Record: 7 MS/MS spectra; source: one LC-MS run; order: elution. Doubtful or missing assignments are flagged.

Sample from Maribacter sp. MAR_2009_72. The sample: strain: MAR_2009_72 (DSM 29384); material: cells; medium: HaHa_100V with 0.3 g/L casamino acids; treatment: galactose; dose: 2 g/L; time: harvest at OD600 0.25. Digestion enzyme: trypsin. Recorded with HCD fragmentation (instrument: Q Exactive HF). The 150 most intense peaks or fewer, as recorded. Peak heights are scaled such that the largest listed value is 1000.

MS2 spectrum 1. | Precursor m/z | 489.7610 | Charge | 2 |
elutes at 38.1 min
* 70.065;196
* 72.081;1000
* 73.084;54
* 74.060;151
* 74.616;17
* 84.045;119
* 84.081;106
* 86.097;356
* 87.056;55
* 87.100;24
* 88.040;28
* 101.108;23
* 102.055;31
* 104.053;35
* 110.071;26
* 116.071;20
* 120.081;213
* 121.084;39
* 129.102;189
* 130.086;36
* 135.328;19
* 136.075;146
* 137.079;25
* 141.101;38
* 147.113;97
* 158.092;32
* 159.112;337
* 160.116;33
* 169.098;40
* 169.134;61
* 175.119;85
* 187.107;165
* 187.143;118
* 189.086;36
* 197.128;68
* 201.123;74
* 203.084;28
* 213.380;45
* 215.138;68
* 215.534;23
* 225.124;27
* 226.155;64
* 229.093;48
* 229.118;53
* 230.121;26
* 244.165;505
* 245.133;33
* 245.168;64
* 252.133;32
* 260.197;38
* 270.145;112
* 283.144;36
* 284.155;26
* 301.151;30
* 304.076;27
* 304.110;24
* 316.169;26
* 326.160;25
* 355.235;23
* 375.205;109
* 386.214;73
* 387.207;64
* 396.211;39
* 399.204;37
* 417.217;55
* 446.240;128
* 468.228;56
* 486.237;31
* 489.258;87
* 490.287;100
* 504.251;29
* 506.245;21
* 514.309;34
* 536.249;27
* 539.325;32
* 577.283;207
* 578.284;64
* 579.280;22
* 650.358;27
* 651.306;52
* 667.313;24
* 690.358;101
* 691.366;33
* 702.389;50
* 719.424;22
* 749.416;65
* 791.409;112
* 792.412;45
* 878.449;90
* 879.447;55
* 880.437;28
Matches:
1) VSTLMAMPK as its M+1 isotope | confident, 99%
Modifications: none
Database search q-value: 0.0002
Peak identities:
- 70.065: imm. P
- 72.081: imm. V
- 73.084: imm. V+i
- 74.060: imm. T
- 84.081: imm. K-NH3
- 86.097: imm. L/I
- 87.100: imm. L/I+i
- 101.108: imm. K
- 104.053: imm. M
- 129.102: y1-H2O
- 130.086: y1-NH3
- 147.113: y1
- 159.112: a2
- 160.116: a2+i
- 169.098: b2-H2O
- 187.107: b2
- 187.143: int TL-CO
- 189.086: int ST
- 197.128: int TL-H2O
- 203.084: int MA
- 215.138: int TL
- 226.155: y2-H2O
- 244.165: y2
- 245.133: int LM
- 245.168: y2+i
- 270.145: b3-H2O
- 316.169: int LMA
- 375.205: y3
- 387.207: y7-H2O(2+)
- 396.211: y7(2+)
- 417.217: int TLMA
- 446.240: y4
- 489.258: precursor(2+)
- 577.283: y5
- 578.284: y5+i
- 690.358: y6
- 691.366: y6+i
- 791.409: y7
- 792.412: y7+i
- 878.449: y8
- 879.447: y8+i

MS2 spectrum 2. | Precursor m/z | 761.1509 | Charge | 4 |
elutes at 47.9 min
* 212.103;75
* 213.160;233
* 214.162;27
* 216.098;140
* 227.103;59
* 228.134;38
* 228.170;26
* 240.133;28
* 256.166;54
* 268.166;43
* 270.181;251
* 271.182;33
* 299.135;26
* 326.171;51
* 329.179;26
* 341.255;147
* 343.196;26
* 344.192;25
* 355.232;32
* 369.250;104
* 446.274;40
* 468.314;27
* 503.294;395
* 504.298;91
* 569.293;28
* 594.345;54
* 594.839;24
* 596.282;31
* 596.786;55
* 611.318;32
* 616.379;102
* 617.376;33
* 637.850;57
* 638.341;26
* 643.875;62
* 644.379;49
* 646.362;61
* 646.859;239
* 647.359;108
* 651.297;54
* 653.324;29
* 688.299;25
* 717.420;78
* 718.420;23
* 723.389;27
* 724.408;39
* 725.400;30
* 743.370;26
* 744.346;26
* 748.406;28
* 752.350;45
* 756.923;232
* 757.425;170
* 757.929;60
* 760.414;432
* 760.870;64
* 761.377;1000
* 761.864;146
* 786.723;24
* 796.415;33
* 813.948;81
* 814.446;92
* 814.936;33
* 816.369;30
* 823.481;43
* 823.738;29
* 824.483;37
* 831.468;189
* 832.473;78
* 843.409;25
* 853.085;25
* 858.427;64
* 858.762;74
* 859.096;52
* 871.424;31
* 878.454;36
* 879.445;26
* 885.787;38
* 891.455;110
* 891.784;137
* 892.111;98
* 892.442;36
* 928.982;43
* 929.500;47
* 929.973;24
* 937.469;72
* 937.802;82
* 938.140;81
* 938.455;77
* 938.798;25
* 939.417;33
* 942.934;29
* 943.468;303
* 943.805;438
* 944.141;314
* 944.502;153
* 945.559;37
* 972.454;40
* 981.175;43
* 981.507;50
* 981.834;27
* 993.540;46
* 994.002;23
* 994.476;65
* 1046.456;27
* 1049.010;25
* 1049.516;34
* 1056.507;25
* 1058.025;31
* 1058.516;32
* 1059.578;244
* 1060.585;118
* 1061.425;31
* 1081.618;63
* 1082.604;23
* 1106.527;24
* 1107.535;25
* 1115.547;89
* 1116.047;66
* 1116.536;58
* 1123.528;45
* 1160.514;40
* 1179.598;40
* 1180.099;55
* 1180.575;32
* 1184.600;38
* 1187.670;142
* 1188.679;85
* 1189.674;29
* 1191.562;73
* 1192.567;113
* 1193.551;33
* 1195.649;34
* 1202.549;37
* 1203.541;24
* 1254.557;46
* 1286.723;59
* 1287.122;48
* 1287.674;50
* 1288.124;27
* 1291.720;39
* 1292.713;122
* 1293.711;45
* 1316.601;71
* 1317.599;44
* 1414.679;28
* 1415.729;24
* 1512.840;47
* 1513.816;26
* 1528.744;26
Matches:
1) VIGVVSQKDEETENPEVKDINTLGTVAR as its M+1 isotope | confident, 98%
Modifications: none
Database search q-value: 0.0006
Peak identities:
- 212.103: int NP
- 213.160: b2
- 214.162: b2+i
- 216.098: int SQ
- 227.103: int PE
- 228.134: int IN
- 228.170: int VK
- 256.166: int GVV
- 270.181: b3
- 271.182: b3+i
- 326.171: int PEV
- 329.179: int INT
- 341.255: a4
- 343.196: int VKD
- 344.192: int SQK
- 369.250: b4
- 446.274: y4
- 468.314: b5
- 503.294: y5
- 504.298: y5+i
- 569.293: int PEVKD
- 594.345: y11(2+)
- 616.379: y6
- 643.875: y12(2+)
- 644.379: y12(2+)+i
- 717.420: y7
- 718.420: y7+i
- 748.406: y14-NH3(2+)
- 756.923: y14(2+)
- 757.425: y14(2+)+i
- 757.929: y14(2+)+2i
- 786.723: y21(3+)
- 813.948: y15(2+)
- 814.446: y8-NH3
- 831.468: y8
- 832.473: y8+i
- 858.427: y23(3+)
- 858.762: y23(3+)+i
- 859.096: y23(3+)+2i
- 878.454: y16(2+)
- 891.455: y24(3+)
- 891.784: y24(3+)+i
- 892.111: y24(3+)+2i
- 892.442: y24(3+)+3i
- 928.982: y17(2+)
- 943.468: y26(3+)
- 943.805: y26(3+)+i
- 944.141: y26(3+)+2i
- 981.175: y27(3+)
- 981.507: y27(3+)+i
- 981.834: y27(3+)+2i
- 1049.010: b19(2+)
- 1049.516: b19(2+)+i
- 1058.025: y19(2+)
- 1059.578: y10
- 1060.585: y10+i
- 1106.527: y20-H2O(2+)
- 1115.547: y20(2+)
- 1116.047: y20(2+)+i
- 1179.598: y21(2+)
- 1180.099: y21(2+)+i
- 1184.600: b11
- 1187.670: y11
- 1188.679: y11+i
- 1189.674: y11+2i
- 1286.723: y12
- 1287.122: y23(2+)
- 1414.679: b13
- 1512.840: y14
- 1528.744: b14

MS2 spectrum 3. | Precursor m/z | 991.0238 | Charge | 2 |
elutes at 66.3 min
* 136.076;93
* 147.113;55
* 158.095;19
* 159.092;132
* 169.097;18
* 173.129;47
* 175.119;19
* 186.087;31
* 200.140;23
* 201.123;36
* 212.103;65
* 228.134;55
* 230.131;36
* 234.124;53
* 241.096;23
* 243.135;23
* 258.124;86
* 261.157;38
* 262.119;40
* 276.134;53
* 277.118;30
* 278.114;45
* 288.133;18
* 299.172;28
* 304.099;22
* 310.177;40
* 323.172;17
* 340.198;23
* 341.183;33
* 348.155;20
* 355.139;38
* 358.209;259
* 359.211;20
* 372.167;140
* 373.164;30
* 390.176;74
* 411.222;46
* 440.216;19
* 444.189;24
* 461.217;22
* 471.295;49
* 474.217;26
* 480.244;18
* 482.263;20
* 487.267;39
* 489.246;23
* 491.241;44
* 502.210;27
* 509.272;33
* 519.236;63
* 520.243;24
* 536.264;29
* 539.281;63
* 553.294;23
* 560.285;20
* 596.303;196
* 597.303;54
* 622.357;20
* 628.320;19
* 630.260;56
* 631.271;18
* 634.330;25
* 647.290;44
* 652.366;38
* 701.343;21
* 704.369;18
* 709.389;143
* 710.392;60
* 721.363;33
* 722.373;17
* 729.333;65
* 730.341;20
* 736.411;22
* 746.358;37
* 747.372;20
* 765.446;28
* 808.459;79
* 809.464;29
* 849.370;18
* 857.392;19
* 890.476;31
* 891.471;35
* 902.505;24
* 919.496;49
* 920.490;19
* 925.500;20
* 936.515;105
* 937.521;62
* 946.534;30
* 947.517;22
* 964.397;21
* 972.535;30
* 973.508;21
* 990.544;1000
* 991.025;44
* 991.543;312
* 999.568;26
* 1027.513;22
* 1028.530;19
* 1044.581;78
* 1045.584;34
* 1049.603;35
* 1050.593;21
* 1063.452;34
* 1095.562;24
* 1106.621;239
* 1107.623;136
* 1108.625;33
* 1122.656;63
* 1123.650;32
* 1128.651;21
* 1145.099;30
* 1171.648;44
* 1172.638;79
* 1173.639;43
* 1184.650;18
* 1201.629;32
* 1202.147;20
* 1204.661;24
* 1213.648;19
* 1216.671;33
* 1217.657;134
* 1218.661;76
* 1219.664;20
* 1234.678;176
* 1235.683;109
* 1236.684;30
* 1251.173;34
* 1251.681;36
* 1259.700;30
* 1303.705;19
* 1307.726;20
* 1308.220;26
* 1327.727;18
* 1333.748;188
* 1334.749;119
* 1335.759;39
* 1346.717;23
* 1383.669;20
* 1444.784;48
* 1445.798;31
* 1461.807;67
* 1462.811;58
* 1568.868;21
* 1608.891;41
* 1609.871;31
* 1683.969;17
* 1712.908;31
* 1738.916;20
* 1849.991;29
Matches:
1) WANFQVQGIQVLGGATYK as its M+1 isotope | confident, 99%
Modifications: none
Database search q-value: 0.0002
Peak identities:
- 136.076: imm. Y
- 147.113: y1
- 159.092: imm. W
- 186.087: int AN
- 200.140: int QV-CO
- 228.134: int QV
- 230.131: a2
- 234.124: int NF-CO
- 258.124: b2
- 262.119: int NF
- 276.134: int FQ
- 299.172: int QGI
- 310.177: y2
- 355.139: b3-NH3
- 372.167: b3
- 390.176: int NFQ
- 411.222: y3
- 461.217: int ANFQ
- 482.263: y4
- 489.246: int NFQV
- 491.241: a4
- 502.210: b4-NH3
- 519.236: b4
- 520.243: b4+i
- 539.281: y5
- 596.303: y6
- 597.303: y6+i
- 647.290: b5
- 709.389: y7
- 710.392: y7+i
- 729.333: b6-NH3
- 730.341: b6-NH3+i
- 746.358: b6
- 808.459: y8
- 809.464: y8+i
- 857.392: b7-NH3
- 919.496: y9-NH3
- 936.515: y9
- 937.521: y9+i
- 1049.603: y10
- 1106.621: y11
- 1107.623: y11+i
- 1108.625: y11+2i
- 1216.671: y12-H2O
- 1217.657: y12-NH3
- 1218.661: y12-NH3+i
- 1219.664: y12-NH3+2i
- 1234.678: y12
- 1235.683: y12+i
- 1236.684: y12+2i
- 1333.748: y13
- 1334.749: y13+i
- 1335.759: y13+2i
- 1444.784: y14-NH3
- 1445.798: y14-NH3+i
- 1461.807: y14
- 1462.811: y14+i

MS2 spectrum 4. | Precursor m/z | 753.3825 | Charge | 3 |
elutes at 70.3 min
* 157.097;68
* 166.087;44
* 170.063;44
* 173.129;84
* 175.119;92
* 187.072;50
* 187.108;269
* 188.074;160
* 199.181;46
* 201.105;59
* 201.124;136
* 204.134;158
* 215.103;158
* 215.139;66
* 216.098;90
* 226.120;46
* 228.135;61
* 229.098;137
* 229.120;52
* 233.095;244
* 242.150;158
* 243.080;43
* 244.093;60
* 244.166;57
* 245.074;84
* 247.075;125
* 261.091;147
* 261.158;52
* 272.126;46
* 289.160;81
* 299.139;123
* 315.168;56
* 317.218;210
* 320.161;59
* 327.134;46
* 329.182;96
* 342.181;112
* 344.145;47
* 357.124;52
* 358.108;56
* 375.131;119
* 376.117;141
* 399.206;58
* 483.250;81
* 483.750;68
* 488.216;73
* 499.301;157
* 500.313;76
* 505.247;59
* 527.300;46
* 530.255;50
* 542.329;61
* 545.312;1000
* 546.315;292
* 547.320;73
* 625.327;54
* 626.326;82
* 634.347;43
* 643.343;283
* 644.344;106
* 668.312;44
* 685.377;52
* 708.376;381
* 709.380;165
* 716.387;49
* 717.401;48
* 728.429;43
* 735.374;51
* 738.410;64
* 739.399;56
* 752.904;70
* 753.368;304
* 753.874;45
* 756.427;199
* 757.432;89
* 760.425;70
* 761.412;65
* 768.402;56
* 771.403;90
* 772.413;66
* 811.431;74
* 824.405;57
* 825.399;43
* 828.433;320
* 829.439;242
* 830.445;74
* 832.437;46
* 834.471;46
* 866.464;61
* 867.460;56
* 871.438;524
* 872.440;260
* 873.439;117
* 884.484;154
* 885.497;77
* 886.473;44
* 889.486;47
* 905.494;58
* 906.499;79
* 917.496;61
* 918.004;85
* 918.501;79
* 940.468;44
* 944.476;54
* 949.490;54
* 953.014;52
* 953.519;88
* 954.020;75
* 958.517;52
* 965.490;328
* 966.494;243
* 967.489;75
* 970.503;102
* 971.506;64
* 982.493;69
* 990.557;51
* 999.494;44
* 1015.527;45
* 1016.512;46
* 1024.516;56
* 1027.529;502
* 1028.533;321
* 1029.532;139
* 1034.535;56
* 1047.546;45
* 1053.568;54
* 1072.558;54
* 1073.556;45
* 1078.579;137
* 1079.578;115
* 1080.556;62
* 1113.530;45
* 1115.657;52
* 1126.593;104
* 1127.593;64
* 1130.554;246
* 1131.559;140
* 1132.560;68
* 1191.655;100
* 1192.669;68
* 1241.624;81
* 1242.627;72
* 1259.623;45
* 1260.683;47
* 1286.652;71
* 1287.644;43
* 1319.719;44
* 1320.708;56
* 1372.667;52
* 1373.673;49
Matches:
1) ADKTNLLQMDVGVYYPMLGK as its M+2 isotope | confident, 99%
Modifications: none
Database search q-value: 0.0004
Peak identities:
- 157.097: int VG
- 187.072: b2
- 187.108: y2-NH3
- 204.134: y2
- 215.103: int DV
- 216.098: int TN
- 228.135: int NL
- 242.150: int LQ
- 247.075: int MD
- 272.126: int DVG
- 299.139: int YY-CO
- 315.168: b3
- 317.218: y3
- 320.161: int GVY
- 327.134: int YY
- 329.182: int TNL
- 375.131: int QMD
- 399.206: int PMLG
- 488.216: int LQMD
- 505.247: int YPML
- 530.255: b5
- 545.312: y5
- 546.315: y5+i
- 547.320: y5+2i
- 625.327: b6-H2O
- 626.326: b6-H2O+i
- 643.343: b6
- 644.344: b6+i
- 708.376: y6
- 709.380: y6+i
- 728.429: a7
- 738.410: b7-H2O
- 739.399: b7-NH3
- 756.427: b7
- 757.432: b7+i
- 871.438: y7
- 872.440: y7+i
- 873.439: y7+2i
- 884.484: b8
- 970.503: y8
- 971.506: y8+i
- 1015.527: b9
- 1027.529: y9
- 1028.533: y9+i
- 1029.532: y9+2i
- 1113.530: b10-NH3
- 1126.593: y10
- 1127.593: y10+i
- 1130.554: b10
- 1131.559: b10+i
- 1132.560: b10+2i
- 1241.624: y11
- 1242.627: y11+i
- 1286.652: b12
- 1372.667: y12
- 1373.673: y12+i

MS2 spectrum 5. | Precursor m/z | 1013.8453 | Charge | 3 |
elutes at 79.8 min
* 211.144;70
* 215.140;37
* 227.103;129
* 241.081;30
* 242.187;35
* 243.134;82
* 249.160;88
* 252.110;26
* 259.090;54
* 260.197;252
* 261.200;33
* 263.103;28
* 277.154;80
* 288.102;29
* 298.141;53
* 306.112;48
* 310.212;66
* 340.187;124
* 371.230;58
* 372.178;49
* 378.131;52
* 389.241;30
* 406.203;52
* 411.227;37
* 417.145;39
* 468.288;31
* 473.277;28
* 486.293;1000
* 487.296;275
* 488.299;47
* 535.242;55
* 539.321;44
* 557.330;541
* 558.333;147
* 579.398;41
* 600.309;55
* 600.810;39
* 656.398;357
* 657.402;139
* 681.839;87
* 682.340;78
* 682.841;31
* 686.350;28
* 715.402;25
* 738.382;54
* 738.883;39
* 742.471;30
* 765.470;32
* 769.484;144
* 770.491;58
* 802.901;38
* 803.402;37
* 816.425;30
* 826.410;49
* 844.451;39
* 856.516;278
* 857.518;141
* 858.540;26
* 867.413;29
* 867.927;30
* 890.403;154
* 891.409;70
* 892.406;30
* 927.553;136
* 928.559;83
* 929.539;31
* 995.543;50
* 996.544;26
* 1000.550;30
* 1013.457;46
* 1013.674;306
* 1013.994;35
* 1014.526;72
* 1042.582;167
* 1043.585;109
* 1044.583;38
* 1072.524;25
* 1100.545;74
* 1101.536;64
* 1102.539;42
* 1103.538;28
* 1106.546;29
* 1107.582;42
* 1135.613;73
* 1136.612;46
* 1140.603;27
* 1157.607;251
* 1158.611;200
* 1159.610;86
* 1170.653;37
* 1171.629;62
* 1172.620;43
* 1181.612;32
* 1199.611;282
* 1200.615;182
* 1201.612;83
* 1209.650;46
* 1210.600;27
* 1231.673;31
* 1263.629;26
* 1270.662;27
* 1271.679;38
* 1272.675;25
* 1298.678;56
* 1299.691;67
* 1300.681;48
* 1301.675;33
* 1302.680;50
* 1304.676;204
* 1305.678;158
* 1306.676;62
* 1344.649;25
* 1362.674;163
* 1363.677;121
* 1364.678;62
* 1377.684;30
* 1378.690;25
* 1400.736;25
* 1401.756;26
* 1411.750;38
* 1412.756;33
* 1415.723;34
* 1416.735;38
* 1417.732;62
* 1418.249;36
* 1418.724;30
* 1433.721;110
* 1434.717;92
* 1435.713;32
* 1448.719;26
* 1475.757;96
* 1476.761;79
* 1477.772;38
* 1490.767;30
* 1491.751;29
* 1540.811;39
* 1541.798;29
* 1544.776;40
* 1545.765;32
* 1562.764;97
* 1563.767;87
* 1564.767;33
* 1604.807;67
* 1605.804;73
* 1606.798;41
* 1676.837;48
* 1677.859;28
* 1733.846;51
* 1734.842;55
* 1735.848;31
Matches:
1) IAPLTYPMDSTATISLTAYEPNHLVYR as its M+2 isotope | tentative, 50%
Peak identities:
- 681.839: y11(2+)
- 682.340: y11(2+)+i
- 682.841: y11(2+)+2i
- 738.382: y12(2+)
- 738.883: y12(2+)+i
- 1344.649: b13-H2O
- 1362.674: b13
- 1363.677: b13+i
- 1364.678: b13+2i
- 1475.757: b14
- 1476.761: b14+i
- 1477.772: b14+2i
- 1544.776: b15-H2O
- 1562.764: b15
- 1563.767: b15+i
- 1564.767: b15+2i

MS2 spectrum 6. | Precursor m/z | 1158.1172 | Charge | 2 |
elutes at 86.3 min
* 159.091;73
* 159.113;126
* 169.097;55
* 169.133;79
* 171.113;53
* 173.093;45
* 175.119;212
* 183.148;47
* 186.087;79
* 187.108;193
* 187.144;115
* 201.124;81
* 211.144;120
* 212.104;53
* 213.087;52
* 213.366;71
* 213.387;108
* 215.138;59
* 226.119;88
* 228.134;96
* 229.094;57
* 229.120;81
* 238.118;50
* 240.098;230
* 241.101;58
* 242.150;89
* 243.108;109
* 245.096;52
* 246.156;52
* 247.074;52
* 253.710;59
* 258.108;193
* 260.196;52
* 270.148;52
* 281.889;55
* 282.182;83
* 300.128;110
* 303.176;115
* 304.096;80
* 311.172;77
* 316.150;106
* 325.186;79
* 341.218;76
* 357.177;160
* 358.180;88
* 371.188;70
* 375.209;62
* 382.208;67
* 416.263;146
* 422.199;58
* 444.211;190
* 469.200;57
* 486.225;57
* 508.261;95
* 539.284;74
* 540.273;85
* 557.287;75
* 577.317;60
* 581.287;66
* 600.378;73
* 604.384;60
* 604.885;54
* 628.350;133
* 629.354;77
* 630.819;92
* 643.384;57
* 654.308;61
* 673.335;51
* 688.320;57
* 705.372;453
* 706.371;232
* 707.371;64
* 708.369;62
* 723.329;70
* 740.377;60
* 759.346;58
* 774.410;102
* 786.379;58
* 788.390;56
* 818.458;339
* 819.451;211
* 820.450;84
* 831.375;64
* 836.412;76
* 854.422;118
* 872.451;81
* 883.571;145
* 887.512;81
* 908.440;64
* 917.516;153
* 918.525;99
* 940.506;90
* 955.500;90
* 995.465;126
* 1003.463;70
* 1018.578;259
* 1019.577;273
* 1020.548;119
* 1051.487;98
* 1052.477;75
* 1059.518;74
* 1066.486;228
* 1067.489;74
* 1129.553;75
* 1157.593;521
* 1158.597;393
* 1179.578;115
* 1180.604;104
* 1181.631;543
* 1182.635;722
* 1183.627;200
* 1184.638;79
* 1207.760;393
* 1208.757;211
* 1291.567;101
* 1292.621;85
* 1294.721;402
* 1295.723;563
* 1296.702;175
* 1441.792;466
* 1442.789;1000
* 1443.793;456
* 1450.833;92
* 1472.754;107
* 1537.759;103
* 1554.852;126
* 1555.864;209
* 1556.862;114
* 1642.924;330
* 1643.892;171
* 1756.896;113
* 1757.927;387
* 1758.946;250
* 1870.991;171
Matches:
1) SVEQLDSLFIYTVLGTMLGAR as its M+2 isotope | confident, 99%
Modifications: none
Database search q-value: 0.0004
Peak identities:
- 159.113: a2
- 169.097: b2-H2O
- 175.119: y1
- 187.108: b2
- 242.150: int LGA
- 246.156: y2
- 303.176: y3
- 316.150: b3
- 357.177: int VEQ
- 358.180: int VEQ+i
- 416.263: y4
- 444.211: b4
- 539.284: b5-H2O
- 540.273: b5-NH3
- 557.287: b5
- 654.308: b6-H2O
- 705.372: y7
- 706.371: y7+i
- 707.371: y7+2i
- 759.346: b7
- 818.458: y8
- 854.422: b8-H2O
- 872.451: b8
- 917.516: y9
- 918.525: y9+i
- 1018.578: y10
- 1019.577: y10+i
- 1181.631: y11
- 1182.635: y11+i
- 1294.721: y12
- 1295.723: y12+i
- 1441.792: y13
- 1442.789: y13+i
- 1443.793: y13+2i
- 1554.852: y14
- 1555.864: y14+i
- 1556.862: y14+2i
- 1756.896: y16

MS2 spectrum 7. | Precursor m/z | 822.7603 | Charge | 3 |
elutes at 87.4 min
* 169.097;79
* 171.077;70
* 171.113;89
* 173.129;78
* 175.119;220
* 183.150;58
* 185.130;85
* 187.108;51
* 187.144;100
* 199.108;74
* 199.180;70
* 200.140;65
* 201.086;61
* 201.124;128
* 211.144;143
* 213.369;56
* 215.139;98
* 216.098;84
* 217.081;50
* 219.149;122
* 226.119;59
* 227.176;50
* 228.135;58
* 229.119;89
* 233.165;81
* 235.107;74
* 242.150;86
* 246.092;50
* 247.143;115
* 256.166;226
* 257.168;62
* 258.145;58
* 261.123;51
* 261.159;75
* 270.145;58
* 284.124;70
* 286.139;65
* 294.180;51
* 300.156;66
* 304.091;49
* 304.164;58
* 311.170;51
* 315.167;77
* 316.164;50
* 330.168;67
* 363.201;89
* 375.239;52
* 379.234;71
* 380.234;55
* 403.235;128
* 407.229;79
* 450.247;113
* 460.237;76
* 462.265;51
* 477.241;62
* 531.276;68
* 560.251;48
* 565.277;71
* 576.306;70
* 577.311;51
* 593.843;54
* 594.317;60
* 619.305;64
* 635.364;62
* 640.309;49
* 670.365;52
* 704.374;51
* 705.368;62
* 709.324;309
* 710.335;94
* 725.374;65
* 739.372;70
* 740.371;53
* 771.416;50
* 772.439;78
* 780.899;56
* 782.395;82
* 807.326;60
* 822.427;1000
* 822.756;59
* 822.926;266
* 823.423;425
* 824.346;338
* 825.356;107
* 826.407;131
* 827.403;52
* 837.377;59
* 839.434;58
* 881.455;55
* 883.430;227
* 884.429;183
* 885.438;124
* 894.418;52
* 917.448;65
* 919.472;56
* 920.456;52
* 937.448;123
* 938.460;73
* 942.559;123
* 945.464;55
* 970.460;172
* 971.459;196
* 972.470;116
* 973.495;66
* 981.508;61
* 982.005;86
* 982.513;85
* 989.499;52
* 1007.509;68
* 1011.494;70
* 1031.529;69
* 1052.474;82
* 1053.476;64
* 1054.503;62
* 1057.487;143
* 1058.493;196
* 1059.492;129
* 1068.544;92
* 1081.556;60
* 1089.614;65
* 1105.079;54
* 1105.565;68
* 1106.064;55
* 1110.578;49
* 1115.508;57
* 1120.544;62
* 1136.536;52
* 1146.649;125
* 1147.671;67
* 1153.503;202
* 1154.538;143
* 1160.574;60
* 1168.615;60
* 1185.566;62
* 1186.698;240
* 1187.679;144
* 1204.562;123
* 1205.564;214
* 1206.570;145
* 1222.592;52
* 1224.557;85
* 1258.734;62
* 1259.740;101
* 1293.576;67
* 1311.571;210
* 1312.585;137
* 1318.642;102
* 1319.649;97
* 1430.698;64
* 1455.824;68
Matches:
1) MALDMSTFIPATPFGILELLER as its M+1 isotope | tentative, 60%
Peak identities:
- 175.119: y1
- 304.164: y2
- 316.164: b3
- 593.843: y10(2+)
- 635.364: y11-H2O(2+)
- 942.559: y8
- 1089.614: y9
- 1186.698: y10
- 1455.824: y13